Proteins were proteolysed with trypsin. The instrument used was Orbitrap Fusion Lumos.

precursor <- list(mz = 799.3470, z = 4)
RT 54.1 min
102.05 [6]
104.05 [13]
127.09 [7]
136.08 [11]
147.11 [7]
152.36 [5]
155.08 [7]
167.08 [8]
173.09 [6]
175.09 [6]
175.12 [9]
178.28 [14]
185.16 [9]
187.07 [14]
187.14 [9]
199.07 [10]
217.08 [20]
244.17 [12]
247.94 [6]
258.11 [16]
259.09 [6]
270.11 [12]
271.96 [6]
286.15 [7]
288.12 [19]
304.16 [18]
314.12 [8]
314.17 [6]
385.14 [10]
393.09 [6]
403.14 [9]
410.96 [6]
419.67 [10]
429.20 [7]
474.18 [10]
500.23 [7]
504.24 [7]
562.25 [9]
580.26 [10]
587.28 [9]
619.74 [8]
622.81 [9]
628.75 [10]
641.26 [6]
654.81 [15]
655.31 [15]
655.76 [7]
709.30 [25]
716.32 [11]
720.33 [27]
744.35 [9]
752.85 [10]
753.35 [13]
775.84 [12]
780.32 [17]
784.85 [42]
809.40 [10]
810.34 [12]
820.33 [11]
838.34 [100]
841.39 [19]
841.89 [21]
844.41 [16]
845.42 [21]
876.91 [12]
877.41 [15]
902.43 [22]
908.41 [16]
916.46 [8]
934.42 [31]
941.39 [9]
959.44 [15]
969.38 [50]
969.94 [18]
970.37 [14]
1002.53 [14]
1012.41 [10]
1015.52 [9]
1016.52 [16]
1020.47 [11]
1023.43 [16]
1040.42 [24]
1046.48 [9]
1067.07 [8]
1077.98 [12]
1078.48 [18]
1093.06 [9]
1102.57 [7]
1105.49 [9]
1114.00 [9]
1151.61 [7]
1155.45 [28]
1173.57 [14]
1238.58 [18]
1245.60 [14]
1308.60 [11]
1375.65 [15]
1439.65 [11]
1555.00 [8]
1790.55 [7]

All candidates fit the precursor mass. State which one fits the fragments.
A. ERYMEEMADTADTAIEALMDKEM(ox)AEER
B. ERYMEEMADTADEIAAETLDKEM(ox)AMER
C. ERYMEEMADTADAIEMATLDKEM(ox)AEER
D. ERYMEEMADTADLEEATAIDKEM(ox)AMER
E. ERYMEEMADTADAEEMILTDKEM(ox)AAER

C (ERYMEEMADTADAIEMATLDKEM(ox)AEER). Count of matched b and y ions: 20 for A, 19 for B, 26 for C, 17 for D and 17 for E.

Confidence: near certain, 99%
Peak labels: 102.05 a1 | 104.05 immonium M | 136.08 immonium Y | 155.08 internal TA-H2O | 173.09 internal TA | 175.12 y1 | 187.07 internal AD | 199.07 internal DT-H2O | 217.08 internal DT | 258.11 internal ADA | 259.09 internal EE | 270.11 internal ADT-H2O | 286.15 b2 | 288.12 internal ADT | 304.16 y2 | 314.17 internal AIE | 403.14 internal DTAD | 419.67 b6^2 | 429.20 internal DAIE | 504.24 y4 | 562.25 b4-H2O | 580.26 b4 | 587.28 y5-CH4SO | 619.74 b10-H2O^2 | 622.81 y11-CH4SO^2 | 628.75 b10^2 | 654.81 y11^2 | 655.31 y11^2 M+1 | 709.30 b5 | 716.32 y6-CH4SO | 720.33 y12^2 | 752.85 y13-CH4SO^2 | 753.35 y13-CH4SO^2 M+1 | 775.84 y13-H2O^2 | 780.32 y6 | 784.85 y13^2 | 809.40 y14-CH4SO^2 | 810.34 a6 | 820.33 b6-H2O | 838.34 b6 | 841.39 y14^2 | 841.89 y14^2 M+1 | 844.41 y7-CH4SO | 876.91 y15^2 | 902.43 y16-CH4SO^2 | 908.41 y7 | 934.42 y16^2 | 941.39 a7 | 959.44 y8-CH4SO | 969.38 b7 | 969.94 y17^2 | 1020.47 y18^2 | 1023.43 y8 | 1040.42 b8 | 1077.98 y19^2 | 1078.48 y19^2 M+1 | 1155.45 b9 | 1173.57 y10-CH4SO | 1308.60 y11 | 1375.65 y12-CH4SO | 1439.65 y12